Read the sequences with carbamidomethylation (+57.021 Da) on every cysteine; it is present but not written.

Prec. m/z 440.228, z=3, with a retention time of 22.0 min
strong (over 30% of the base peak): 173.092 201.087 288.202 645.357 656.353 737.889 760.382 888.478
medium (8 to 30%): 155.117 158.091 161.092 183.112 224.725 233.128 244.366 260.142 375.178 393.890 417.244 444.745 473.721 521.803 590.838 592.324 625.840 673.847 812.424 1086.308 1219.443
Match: AEVMKDVEELR
Estimated confidence: confident
Lower-ranked matches: none
Explained intensity: 54%
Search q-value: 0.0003
Measured neutral mass: 1317.662 Da
Order taken from the database: A1-E2, V3-M4, V7-E8, L10-R11
Fragment matches:
760.382  y6+
173.092  a2+
888.478  y7+
201.087  b2+
288.202  y2+
645.357  y5+
444.745  y7++
417.244  y3+
260.142  int(MK)
158.091  y1-NH3+

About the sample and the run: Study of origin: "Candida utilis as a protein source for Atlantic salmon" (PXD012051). This one is from Salmo salar. Sample details: material: blood plasma. The digestion used trypsin. These spectra were measured on Q Exactive.